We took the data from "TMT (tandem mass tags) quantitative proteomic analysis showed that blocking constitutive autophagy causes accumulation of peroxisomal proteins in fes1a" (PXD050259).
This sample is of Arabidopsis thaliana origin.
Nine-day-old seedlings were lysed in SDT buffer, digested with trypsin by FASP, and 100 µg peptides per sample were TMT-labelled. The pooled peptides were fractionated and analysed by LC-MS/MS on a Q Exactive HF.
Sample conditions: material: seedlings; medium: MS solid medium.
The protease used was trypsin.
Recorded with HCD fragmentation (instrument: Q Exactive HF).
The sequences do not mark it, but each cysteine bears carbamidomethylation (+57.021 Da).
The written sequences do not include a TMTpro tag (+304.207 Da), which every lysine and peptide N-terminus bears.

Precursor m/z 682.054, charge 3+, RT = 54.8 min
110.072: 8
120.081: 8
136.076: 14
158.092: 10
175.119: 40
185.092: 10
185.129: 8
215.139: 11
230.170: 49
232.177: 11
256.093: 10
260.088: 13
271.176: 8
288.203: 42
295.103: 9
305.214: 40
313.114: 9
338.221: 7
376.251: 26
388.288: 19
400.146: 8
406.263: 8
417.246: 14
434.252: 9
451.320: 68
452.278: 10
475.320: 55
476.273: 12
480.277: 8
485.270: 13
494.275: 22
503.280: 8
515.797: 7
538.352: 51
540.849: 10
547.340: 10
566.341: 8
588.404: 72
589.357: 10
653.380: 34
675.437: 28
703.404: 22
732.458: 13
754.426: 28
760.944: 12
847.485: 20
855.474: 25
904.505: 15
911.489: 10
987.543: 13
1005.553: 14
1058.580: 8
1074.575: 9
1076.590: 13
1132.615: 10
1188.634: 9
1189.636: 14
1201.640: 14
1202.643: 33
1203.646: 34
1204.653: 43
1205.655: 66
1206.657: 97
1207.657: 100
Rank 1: AVLSGDGTALTTDSK (99%)
PTMs: only the fixed ones
Formula: C75[13C]14H152N18[15N]4O31
Matched intensity: 38%
Bonds covered: 14 of 14
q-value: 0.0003
Measured neutral mass: 2043.140 Da
Order taken from the database: none
Assignments: 451.320 [y1] | 538.352 [y2] | 653.380 [y3] | 754.426 [y4] | 855.474 [y5] | 376.251 [b1] | 475.320 [b2] | 588.404 [b3] | 675.437 [b4] | 732.458 [b5] | 847.485 [b6] | 904.505 [b7] | 1005.553 [b8] | 1076.590 [b9] | 476.273 [y6-NH3^2] | 987.543 [b8-H2O] | 1058.580 [b9-H2O] | 260.088 [int SGD] | 305.214 [whole tag]